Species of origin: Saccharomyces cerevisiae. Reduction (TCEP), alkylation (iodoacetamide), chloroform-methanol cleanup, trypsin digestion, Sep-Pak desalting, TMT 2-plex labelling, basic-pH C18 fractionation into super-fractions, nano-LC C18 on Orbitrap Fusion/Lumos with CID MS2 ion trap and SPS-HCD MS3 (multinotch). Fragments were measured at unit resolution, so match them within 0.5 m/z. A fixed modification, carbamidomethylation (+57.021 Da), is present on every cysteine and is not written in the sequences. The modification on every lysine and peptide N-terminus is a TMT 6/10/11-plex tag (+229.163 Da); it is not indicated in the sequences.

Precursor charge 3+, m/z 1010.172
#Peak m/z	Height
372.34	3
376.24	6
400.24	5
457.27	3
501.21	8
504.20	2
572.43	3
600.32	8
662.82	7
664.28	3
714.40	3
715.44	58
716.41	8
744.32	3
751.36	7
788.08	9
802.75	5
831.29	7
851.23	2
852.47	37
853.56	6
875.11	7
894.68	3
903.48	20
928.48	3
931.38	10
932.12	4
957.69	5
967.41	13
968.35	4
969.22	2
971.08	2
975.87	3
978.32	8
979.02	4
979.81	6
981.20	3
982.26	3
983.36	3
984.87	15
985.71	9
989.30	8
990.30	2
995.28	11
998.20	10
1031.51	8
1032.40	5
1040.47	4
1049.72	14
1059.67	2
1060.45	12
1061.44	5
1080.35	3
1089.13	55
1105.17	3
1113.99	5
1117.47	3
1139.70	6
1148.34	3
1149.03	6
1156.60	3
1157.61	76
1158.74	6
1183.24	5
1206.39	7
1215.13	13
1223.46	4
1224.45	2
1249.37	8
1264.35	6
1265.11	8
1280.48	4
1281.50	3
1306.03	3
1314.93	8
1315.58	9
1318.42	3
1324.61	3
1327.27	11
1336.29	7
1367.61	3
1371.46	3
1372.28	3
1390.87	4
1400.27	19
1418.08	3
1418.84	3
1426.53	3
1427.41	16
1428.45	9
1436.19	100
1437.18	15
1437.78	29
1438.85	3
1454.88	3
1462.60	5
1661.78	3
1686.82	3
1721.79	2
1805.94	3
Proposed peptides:
#1 GLTVDSEEYGSSSYKDTSCQK | 0.99
Mods: only the fixed ones; Elemental formula: C120[13C]12H209N28[15N]3O47S; Calculated monoisotopic mass: 3027.4951 Da; Matched intensity: 51%; Backbone bonds with an ion: 18 of 20; From protein: Kelch repeat-containing protein 2 (KEL2, P50090); Residues: 526-546; Organism: Saccharomyces cerevisiae; Observed mass: 3027.494 Da; Residues whose order the peaks leave open: G1-L2, S13-Y14
Interpreted peaks: {"504.20": "y2", "664.28": "y3", "751.36": "y4", "852.47": "y5", "967.41": "y6", "1324.61": "y7", "788.08": "y9²⁺", "1661.78": "y10", "875.11": "y11²⁺", "1805.94": "y12", "984.87": "y13²⁺", "1049.72": "y14²⁺", "1113.99": "y15²⁺", "1157.61": "y16²⁺", "1215.13": "y17²⁺", "1315.58": "y19²⁺", "400.24": "b2", "501.21": "b3", "600.32": "b4", "715.44": "b5", "931.38": "b7", "1060.45": "b8", "1223.46": "b9", "1280.48": "b10", "1367.61": "b11", "1031.51": "b15²⁺", "1089.13": "b16²⁺", "1139.70": "b17²⁺", "1183.24": "b18²⁺", "1327.27": "b20²⁺", "903.48": "y12²⁺ or a7", "716.41": "b5 iso1", "853.56": "y5 iso1", "968.35": "y6 iso1", "1061.44": "b8 iso1", "1224.45": "b9 iso1", "1281.50": "b10 iso1"}